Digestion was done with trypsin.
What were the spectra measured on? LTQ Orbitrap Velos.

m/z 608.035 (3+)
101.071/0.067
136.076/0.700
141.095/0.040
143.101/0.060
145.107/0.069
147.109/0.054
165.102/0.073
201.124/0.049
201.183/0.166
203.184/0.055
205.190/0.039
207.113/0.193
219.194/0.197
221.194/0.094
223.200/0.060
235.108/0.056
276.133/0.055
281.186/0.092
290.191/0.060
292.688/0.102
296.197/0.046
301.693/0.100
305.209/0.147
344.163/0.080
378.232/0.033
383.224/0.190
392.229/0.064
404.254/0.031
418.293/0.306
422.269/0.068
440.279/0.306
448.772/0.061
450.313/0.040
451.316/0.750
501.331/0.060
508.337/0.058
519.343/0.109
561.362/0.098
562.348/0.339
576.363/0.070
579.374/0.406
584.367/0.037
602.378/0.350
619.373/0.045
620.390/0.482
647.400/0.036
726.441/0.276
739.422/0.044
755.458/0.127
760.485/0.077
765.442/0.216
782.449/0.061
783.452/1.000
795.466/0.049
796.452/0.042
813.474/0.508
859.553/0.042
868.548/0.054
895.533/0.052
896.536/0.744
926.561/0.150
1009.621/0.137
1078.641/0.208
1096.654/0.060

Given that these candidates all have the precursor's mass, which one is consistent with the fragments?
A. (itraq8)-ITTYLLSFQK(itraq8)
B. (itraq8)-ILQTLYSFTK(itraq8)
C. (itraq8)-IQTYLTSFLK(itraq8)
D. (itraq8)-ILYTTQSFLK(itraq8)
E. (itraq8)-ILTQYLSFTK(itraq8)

(itraq8)-ITTYLLSFQK(itraq8), choice A. Matched b and y ions stand at 13 for A, 3 for B, 3 for C, 4 for D and 3 for E.

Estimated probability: 99%
Interpreted peaks: 101.071 = Q immonium | 136.076 = Y immonium | 201.124 = internal-LS | 207.113 = internal-SF-CO | 235.108 = internal-SF | 276.133 = internal-FQ | 290.191 = y2++ | 305.209 = cleaved tag | 418.293 = b1 | 451.316 = y1 | 501.331 = b2-H2O | 519.343 = b2 | 561.362 = y2-H2O | 562.348 = y2-NH3 | 579.374 = y2 | 602.378 = b3-H2O | 620.390 = b3 | 726.441 = y3 | 755.458 = a4 | 765.442 = b4-H2O | 783.452 = b4 | 795.466 = y4-H2O | 796.452 = y4-NH3 | 813.474 = y4 | 896.536 = b5 | 926.561 = y5 | 1009.621 = b6 | 1078.641 = b7-H2O | 1096.654 = b7